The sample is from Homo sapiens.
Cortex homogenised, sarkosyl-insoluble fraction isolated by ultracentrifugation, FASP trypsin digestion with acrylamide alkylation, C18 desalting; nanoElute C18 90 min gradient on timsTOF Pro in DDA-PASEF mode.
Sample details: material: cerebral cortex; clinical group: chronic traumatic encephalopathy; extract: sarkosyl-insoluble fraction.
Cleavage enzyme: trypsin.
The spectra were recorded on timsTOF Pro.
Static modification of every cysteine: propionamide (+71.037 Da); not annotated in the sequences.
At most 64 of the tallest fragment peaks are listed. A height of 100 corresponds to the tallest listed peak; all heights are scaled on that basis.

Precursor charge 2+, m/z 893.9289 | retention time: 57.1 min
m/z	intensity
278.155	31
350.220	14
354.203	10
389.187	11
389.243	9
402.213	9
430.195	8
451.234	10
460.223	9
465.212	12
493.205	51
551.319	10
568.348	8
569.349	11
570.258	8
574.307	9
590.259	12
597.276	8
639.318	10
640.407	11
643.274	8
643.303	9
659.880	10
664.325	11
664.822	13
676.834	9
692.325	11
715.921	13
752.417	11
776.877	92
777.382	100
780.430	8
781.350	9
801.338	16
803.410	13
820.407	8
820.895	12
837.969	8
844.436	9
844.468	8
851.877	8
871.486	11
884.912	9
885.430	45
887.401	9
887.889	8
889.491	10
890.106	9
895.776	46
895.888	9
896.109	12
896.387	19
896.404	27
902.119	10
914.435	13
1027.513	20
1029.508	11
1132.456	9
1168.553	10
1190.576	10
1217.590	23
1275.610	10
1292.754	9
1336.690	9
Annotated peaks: 278.155 y2 +MK; 643.274 y5 +SYD; 801.338 y7 +TG; 914.435 y8 +L; 1027.513 y9 +L; 1190.576 y10 +Y; 664.325 y11^2 +H; 776.877 y14^2 +PGA; 820.407 y15^2 +S; 389.187 b4; 460.223 b5 +A; 597.276 b6 +H; 896.404 y8-18; 884.912 parent-18^2; 885.430 parent-17^2; 664.822 y11^2 iso1; 777.382 y14^2 iso1
ID: FSPGAHYLLTGSYDMK (prob. 99%)
Elemental formula: C82H119N19O24S
Matched intensity: 43%
Protein match: WD repeat-containing protein 47 (WDR47, O94967)
Precursor neutral mass: 1785.843 Da
Residues the ladder does not order: P3-G4, T10-G11, S12-D14, M15-K16